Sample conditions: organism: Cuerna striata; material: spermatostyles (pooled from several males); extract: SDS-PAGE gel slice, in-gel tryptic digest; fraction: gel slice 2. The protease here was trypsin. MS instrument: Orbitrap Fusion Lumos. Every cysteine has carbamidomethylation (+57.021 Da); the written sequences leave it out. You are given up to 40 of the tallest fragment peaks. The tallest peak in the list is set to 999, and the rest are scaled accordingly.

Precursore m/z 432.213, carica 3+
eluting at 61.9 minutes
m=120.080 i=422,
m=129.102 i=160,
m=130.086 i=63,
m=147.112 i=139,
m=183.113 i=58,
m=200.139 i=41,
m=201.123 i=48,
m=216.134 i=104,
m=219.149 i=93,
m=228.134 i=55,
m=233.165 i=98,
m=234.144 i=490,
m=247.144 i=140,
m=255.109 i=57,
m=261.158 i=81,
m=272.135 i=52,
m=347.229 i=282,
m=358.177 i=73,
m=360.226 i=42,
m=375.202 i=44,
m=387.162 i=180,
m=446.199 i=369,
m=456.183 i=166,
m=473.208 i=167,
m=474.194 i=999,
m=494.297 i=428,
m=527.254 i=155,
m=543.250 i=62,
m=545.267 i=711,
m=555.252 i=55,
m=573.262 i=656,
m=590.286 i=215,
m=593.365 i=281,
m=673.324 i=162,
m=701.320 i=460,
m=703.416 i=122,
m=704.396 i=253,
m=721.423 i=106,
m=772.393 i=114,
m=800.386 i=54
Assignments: {"120.08": "immonium F", "129.10": "y1-H2O", "130.09": "y1-NH3", "147.11": "y1", "261.16": "y2", "360.23": "y3"}
Top hit: FGDMALHYVNK
Estimated confidence: 0.90
Next best: none
PTMs: none | Backbone bonds with an ion: 3 of 10 | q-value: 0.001 | Precursor neutral mass: 1293.617 Da